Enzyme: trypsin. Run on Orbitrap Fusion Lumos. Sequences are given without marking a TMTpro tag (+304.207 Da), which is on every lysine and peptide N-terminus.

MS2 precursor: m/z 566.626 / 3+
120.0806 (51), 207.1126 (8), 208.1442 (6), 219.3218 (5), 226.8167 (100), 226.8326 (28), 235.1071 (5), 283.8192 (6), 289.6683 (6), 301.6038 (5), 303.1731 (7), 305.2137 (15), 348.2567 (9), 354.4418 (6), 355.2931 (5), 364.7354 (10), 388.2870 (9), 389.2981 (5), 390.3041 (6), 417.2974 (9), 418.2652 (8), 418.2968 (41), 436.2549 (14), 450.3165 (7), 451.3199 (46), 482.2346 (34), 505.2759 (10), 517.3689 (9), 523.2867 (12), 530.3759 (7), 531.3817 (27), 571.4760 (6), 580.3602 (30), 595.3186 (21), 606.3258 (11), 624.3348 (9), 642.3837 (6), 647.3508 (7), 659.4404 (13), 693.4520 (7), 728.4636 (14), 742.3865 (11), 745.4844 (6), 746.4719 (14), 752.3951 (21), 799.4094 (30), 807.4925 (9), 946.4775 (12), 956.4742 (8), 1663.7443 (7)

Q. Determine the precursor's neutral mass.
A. 1696.856 Da [(m/z − 1.00728) × 3].

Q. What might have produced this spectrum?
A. MSTQFGFLGSYR - 99%

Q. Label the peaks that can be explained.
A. 120.0806 -> immonium F, 305.2137 -> whole tag, 436.2549 -> b1, 482.2346 -> y4, 505.2759 -> b2-H2O, 523.2867 -> b2, 595.3186 -> y5, 606.3258 -> b3-H2O, 624.3348 -> b3, 742.3865 -> y6, 752.3951 -> b4, 799.4094 -> y7, 946.4775 -> y8, 956.4742 -> b6

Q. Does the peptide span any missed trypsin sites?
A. No missed sites.

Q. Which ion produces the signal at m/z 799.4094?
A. The peak at m/z 799.4094 comes from y7, that is, the last 7 residues (GFLGSYR), charge 1+.